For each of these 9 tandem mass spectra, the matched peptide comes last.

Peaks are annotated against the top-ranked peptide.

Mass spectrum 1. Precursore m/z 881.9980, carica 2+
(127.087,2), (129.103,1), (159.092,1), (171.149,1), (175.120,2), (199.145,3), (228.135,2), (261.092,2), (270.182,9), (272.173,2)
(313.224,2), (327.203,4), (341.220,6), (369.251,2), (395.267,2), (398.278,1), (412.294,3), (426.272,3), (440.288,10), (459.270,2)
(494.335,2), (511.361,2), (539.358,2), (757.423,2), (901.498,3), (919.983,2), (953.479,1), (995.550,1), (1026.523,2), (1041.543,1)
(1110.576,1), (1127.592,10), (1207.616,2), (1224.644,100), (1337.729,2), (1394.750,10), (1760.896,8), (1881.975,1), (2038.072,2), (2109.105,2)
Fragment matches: 175.120: y1+ | 272.173: y2+ | 901.498: y8+ | 1127.592: y10+ | 1224.644: y11+ | 1337.729: y12+ | 1394.750: y13+ | 199.145: b2+ | 270.182: b3+ | 369.251: b4+ | 426.272: b5+ | 539.358: b6+ | 1207.616: y11-NH3+ | 171.149: a2+ | 398.278: a5+ | 511.361: a6+ | 228.135: int. LN | 327.203: int. VAVG | 341.220: int. LNI
Assignment: VVAVGLPPEAMSLNIPR [very strong]
Observed mass: 1761.981 Da

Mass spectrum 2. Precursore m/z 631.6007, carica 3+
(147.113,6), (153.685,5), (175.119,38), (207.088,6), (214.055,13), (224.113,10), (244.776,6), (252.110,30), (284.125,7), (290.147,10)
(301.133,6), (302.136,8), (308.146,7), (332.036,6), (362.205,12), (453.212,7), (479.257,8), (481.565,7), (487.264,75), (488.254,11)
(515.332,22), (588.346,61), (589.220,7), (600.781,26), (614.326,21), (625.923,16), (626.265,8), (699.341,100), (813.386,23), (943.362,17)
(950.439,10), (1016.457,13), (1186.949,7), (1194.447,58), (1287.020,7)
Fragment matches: 175.119: y1+ | 487.264: y4+ | 699.341: y6+ | 813.386: y7+ | 950.439: y8+ | 252.110: b2+ | 943.362: b9+ | 1194.447: b11+ | 589.220: b11-NH3++ | 224.113: a2+ | 625.923: prec-NH3+++ | 626.265: prec-NH3+++ isotope
Assignment: HNQSMGGAC(+57.02)HNPDSPQR [strong]
Observed mass: 1891.780 Da

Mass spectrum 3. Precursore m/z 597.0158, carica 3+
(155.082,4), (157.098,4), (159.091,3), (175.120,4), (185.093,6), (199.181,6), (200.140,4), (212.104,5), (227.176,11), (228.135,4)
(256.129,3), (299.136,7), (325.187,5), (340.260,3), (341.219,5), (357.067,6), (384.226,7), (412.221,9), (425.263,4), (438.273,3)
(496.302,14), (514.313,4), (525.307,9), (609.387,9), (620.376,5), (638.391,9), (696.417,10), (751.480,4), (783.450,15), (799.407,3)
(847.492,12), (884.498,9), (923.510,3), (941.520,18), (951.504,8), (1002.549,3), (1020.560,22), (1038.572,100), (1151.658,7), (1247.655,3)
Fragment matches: 175.120: y1+ | 425.263: y3+ | 496.302: y4+ | 609.387: y5+ | 696.417: y6+ | 783.450: y7+ | 884.498: y8+ | 941.520: y9+ | 1038.572: y10+ | 1151.658: y11+ | 185.093: b2+ | 299.136: b3+ | 412.221: b4+ | 525.307: b5+ | 638.391: b6+ | 751.480: b7+ | 923.510: y9-H2O+ | 1020.560: y10-H2O+ | 620.376: b6-H2O+ | 157.098: a2+ | 384.226: a4+ | 155.082: int. PG | 199.181: int. IL-CO | 200.140: int. NI-CO | 212.104: int. PN | 227.176: int. IL | 228.135: int. NI | 256.129: int. PGT | 325.187: int. PNI | 340.260: int. ILL | 341.219: int. NIL | 438.273: int. PNIL
Assignment: SPNILLIPGTSSLAHLR [very strong]
Observed mass: 1788.026 Da

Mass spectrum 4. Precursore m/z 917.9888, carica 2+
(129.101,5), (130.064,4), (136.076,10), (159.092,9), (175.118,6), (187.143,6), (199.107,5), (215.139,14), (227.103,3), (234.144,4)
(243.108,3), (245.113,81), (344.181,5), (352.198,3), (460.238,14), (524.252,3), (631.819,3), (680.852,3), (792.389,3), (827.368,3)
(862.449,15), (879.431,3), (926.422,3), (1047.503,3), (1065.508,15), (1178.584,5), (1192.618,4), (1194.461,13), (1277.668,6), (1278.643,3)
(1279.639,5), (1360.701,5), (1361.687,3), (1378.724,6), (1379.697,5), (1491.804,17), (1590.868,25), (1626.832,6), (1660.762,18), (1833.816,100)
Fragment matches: 245.113: y2+ | 344.181: y3+ | 215.139: b2+ | 1192.618: b13+ | 1378.724: b14+ | 1491.804: b15+ | 1590.868: b16+ | 227.103: y2-H2O+ | 1278.643: y12-H2O+ | 1360.701: b14-H2O+ | 680.852: b14-H2O++ | 187.143: a2+ | 159.092: imm W | 1361.687: b14-H2O+ isotope
Assignment: TLVPAGTGHATVSWIVPE [strong]
Observed mass: 1833.963 Da

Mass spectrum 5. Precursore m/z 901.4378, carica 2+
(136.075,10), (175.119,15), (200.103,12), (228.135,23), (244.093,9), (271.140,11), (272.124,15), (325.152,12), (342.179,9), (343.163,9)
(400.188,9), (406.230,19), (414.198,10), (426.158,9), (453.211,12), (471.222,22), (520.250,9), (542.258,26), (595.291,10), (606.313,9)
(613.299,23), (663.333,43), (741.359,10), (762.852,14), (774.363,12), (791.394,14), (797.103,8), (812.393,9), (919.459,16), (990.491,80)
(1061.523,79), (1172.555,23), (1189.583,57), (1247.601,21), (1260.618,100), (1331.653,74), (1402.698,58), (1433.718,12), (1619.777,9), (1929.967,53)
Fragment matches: 406.230: y4+ | 606.313: y6+ | 663.333: y7+ | 791.394: y8+ | 919.459: y9+ | 990.491: y10+ | 1061.523: y11+ | 1189.583: y12+ | 595.291: y12++ | 1260.618: y13+ | 1331.653: y14+ | 1402.698: y15+ | 272.124: b3+ | 400.188: b4+ | 471.222: b5+ | 542.258: b6+ | 613.299: b7+ | 741.359: b8+ | 812.393: b9+ | 774.363: y8-NH3+ | 1172.555: y12-NH3+ | 453.211: b5-H2O+ | 200.103: int. QA | 228.135: int. VQ | 271.140: int. QAA | 342.179: int. QAAA | 343.163: int. DVQ | 414.198: int. DVQA
Assignment: GDVQAAAQAAQQGAESTAK [very strong]
Observed mass: 1800.861 Da

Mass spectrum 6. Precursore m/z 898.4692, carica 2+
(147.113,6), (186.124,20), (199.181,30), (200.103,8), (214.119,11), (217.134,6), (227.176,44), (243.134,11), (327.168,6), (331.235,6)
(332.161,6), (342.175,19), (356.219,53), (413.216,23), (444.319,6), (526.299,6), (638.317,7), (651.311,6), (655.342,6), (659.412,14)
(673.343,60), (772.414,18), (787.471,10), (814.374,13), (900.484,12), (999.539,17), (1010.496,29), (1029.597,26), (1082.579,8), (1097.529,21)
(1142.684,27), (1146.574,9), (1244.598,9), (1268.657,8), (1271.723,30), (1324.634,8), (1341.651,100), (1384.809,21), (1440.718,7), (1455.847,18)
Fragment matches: 147.113: y1+ | 651.311: y5+ | 814.374: y6+ | 1010.496: y8+ | 1097.529: y9+ | 1244.598: y10+ | 1341.651: y11+ | 1440.718: y12+ | 227.176: b2+ | 356.219: b3+ | 1324.634: y11-NH3+ | 199.181: a2+ | 243.134: int. LE | 332.161: int. PFS
Assignment: LLEVPFSPVYQNFDK [very strong]
Observed mass: 1794.924 Da

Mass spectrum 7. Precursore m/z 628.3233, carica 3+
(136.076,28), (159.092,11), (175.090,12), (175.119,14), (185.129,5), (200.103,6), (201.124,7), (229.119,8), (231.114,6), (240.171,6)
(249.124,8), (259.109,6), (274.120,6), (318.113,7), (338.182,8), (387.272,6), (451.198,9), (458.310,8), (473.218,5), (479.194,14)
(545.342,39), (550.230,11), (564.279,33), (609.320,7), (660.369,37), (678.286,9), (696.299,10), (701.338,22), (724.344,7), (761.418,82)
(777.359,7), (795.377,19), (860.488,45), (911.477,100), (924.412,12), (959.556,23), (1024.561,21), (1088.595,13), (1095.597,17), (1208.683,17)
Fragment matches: 175.119: y1+ | 387.272: y3+ | 458.310: y4+ | 545.342: y5+ | 660.369: y6+ | 761.418: y7+ | 860.488: y8+ | 959.556: y9+ | 1088.595: y10+ | 696.299: b6+ | 795.377: b7+ | 924.412: b8+ | 259.109: b2-H2O+ | 479.194: b4-H2O+ | 550.230: b5-H2O+ | 678.286: b6-H2O+ | 777.359: b7-H2O+ | 249.124: a2+ | 185.129: int. AL | 200.103: int. AQ | 201.124: int. VT | 229.119: int. VE | 136.076: imm Y
Assignment: EFGYAQVEVVTDSALVR [very strong]
Observed mass: 1881.948 Da

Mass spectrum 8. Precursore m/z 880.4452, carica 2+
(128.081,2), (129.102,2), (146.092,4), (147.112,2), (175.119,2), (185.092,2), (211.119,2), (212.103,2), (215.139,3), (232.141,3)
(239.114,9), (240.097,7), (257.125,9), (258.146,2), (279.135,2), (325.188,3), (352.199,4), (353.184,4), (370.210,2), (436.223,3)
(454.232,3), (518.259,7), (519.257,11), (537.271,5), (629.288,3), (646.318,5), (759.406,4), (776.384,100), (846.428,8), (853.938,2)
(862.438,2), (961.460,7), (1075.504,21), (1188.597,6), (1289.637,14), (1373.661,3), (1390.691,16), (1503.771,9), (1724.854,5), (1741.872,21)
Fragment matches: 147.112: y1+ | 518.259: y4+ | 646.318: y5+ | 759.406: y6+ | 846.428: y7+ | 961.460: y8+ | 1075.504: y9+ | 1188.597: y10+ | 1289.637: y11+ | 1390.691: y12+ | 1503.771: y13+ | 257.125: b2+ | 370.210: b3+ | 129.102: y1-H2O+ | 258.146: y2-H2O+ | 629.288: y5-NH3+ | 1373.661: y12-NH3+ | 239.114: b2-H2O+ | 240.097: b2-NH3+ | 352.199: b3-H2O+ | 353.184: b3-NH3+ | 454.232: b4-NH3+ | 215.139: int. IT
Assignment: QQITTLNDSLQNQEK [very strong]
Observed mass: 1758.876 Da

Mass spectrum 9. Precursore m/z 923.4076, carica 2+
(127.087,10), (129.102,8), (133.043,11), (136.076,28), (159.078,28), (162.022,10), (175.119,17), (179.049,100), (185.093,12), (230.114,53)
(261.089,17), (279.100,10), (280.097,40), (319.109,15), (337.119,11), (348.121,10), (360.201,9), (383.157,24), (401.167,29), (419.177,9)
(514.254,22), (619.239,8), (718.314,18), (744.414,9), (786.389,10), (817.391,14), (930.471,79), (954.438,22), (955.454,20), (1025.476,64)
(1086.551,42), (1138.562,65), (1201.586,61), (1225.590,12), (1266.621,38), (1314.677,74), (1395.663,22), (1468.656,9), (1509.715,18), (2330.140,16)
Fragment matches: 179.049: y1+ | 280.097: y2+ | 337.119: y3+ | 159.078: b2+ | 230.114: b3+ | 619.239: b6+ | 718.314: b7+ | 954.438: b9+ | 1025.476: b10+ | 1138.562: b11+ | 1266.621: b12+ | 1395.663: b13+ | 1509.715: b14+ | 319.109: y3-H2O+ | 1468.656: y13-NH3+ | 261.089: int. ME | 133.043: imm C(cam) | 955.454: b9+ isotope
Assignment: SAAMEEVVHALQENGTC(+57.02) [very strong]
Observed mass: 1844.801 Da

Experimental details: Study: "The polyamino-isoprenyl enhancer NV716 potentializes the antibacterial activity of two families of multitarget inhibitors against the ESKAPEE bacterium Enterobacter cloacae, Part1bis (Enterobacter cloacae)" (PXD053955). Derived from Enterobacter cloacae. The sample was digested using trypsin. Tandem mass spectra were obtained on Q Exactive Plus. Fragments with a clear isotope pattern were recalculated as singly charged ions.